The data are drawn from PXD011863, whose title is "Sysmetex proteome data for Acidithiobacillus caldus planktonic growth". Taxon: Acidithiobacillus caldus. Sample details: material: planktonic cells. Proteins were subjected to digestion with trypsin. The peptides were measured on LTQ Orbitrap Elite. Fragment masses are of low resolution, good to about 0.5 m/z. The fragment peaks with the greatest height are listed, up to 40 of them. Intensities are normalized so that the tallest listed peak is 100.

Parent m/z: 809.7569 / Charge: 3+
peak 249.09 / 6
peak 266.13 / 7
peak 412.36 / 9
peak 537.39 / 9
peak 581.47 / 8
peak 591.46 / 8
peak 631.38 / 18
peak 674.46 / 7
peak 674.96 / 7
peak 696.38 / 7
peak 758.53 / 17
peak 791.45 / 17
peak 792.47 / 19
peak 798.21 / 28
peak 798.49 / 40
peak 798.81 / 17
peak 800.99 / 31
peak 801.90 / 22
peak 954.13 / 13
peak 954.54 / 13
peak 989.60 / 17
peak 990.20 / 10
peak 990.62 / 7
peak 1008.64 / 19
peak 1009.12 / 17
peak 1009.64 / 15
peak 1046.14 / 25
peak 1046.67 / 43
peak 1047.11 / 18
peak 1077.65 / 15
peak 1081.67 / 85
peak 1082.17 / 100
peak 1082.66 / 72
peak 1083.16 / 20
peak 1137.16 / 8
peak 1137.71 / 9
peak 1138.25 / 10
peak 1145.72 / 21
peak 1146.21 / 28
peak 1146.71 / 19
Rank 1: HQAIAMVEAEGEPNRVLAVHQK [strong]
PTMs: none; Error: +0.0 ppm; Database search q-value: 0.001; From protein: Protein GrpE (grpE, A0A1E7YX74); Species: Acidithiobacillus caldus; Neutral mass: 2426.249 Da; Residues the ladder does not order: M6-E10, P13-V19, H20-K22
What each peak is:
peak 249.09 / 6 = b2-NH3
peak 266.13 / 7 = b2
peak 412.36 / 9 = y3
peak 537.39 / 9 = none
peak 581.47 / 8 = y10++
peak 591.46 / 8 = none
peak 631.38 / 18 = none
peak 674.46 / 7 = y12++
peak 674.96 / 7 = none
peak 696.38 / 7 = none
peak 758.53 / 17 = none
peak 791.45 / 17 = none
peak 792.47 / 19 = none
peak 798.21 / 28 = none
peak 798.49 / 40 = none
peak 798.81 / 17 = none
peak 800.99 / 31 = none
peak 801.90 / 22 = none
peak 954.13 / 13 = y17++
peak 954.54 / 13 = none
peak 989.60 / 17 = y18++
peak 990.20 / 10 = none
peak 990.62 / 7 = none
peak 1008.64 / 19 = b19++
peak 1009.12 / 17 = none
peak 1009.64 / 15 = none
peak 1046.14 / 25 = y19++
peak 1046.67 / 43 = none
peak 1047.11 / 18 = none
peak 1077.65 / 15 = none
peak 1081.67 / 85 = y20++
peak 1082.17 / 100 = none
peak 1082.66 / 72 = none
peak 1083.16 / 20 = none
peak 1137.16 / 8 = none
peak 1137.71 / 9 = b11
peak 1138.25 / 10 = none
peak 1145.72 / 21 = y21++
peak 1146.21 / 28 = none
peak 1146.71 / 19 = none